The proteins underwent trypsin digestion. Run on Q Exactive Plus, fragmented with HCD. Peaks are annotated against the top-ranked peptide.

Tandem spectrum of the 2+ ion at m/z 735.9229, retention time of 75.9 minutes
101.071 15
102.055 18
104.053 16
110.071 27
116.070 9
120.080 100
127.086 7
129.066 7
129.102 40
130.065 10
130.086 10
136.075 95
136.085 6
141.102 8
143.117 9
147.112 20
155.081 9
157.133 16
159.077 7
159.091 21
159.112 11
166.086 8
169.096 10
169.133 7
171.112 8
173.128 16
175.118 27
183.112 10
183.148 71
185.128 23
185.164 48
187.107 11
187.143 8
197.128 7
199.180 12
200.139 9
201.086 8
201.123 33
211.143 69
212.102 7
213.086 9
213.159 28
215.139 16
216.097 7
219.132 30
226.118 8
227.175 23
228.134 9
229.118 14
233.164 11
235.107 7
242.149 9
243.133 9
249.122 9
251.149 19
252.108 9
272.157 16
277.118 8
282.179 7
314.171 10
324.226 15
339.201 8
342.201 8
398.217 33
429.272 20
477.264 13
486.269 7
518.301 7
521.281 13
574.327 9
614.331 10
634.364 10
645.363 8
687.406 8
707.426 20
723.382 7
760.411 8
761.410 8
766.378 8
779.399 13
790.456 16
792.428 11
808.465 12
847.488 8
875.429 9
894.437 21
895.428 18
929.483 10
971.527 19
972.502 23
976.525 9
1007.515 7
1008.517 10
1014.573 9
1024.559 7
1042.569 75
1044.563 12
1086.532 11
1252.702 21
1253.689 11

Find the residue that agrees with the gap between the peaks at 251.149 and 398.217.
Difference 147.068, in line with phenylalanine (F) (residue mass 147.068).

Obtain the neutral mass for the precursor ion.
Take the m/z, subtract 1.00728, multiply what remains by 2, and you get 1469.831 Da.

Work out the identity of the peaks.
219.132 → y2
429.272 → y4
251.149 → b2
398.217 → b3
707.426 → b6
808.465 → b7
971.527 → b8
486.269 → b8^2+
1042.569 → b9
1252.702 → b11
201.123 → y2-H2O
645.363 → y6-H2O
477.264 → b4-H2O
790.456 → b7-H2O
1024.559 → b9-H2O
1014.573 → a9
282.179 → API internal
324.226 → PII internal
110.071 → Imm-H
120.080 → Imm-F
136.075 → Imm-Y

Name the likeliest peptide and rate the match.
IHFPLVTYAPIIS
Assignment confidence: 99%
Close rivals: none found